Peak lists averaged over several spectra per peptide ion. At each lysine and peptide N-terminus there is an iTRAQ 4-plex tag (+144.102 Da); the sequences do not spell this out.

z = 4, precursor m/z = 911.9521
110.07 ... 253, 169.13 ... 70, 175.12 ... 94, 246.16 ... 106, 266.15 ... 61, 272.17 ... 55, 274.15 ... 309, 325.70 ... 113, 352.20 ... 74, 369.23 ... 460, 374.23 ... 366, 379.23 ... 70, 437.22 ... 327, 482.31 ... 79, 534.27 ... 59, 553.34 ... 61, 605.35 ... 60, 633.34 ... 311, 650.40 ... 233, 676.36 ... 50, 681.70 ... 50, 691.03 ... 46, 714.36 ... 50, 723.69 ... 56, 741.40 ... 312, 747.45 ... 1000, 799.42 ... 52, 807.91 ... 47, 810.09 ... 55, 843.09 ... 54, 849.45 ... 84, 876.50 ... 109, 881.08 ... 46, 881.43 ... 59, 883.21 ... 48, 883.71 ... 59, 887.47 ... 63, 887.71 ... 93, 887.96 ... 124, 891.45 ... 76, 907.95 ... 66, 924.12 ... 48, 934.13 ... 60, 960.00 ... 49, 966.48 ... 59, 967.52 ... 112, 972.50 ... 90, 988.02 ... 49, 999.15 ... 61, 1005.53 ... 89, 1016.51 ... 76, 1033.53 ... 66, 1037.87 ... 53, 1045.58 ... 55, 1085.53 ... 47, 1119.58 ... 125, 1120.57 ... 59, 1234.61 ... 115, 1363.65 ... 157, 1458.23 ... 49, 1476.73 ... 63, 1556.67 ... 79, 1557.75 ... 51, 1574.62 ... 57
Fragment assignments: 110.07 immonium H; 175.12 y1; 246.16 a1; 266.15 int. PPA; 272.17 y2; 274.15 b1; 325.70 y6++; 352.20 y3-NH3; 369.23 y3; 374.23 y7++; 379.23 int. PPAL; 437.22 b2; 482.31 y4; 534.27 b3; 553.34 y5; 605.35 a4; 633.34 b4; 650.40 y6; 723.69 b17+++; 741.40 b12-H3PO4++; 747.45 y7; 799.42 b6-H2O; 876.50 y8; 887.47 prec-H3PO4++++; 887.71 prec-H3PO4++++ isotope; 887.96 prec-H3PO4++++ 2nd isotope; 967.52 b16-H3PO4++; 999.15 b24+++; 1005.53 y9; 1016.51 b16++; 1033.53 y18++; 1119.58 y10; 1120.57 y10 isotope; 1234.61 y11; 1363.65 y12; 1458.23 y25++; 1476.73 y13
Rank 1: EYPVPSLPTRQS[Phospho]PLQNHLEDNEEPPALPPR, 60% or EYPVPS[Phospho]LPTRQSPLQNHLEDNEEPPALPPR, 30%
Protein match: Hematopoietic lineage cell-specific protein (Hcls1, P49710)
Location: 322-351
Species: Mus musculus

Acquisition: The biological source of the sample is Mus musculus. Peptide fragmentation: HCD.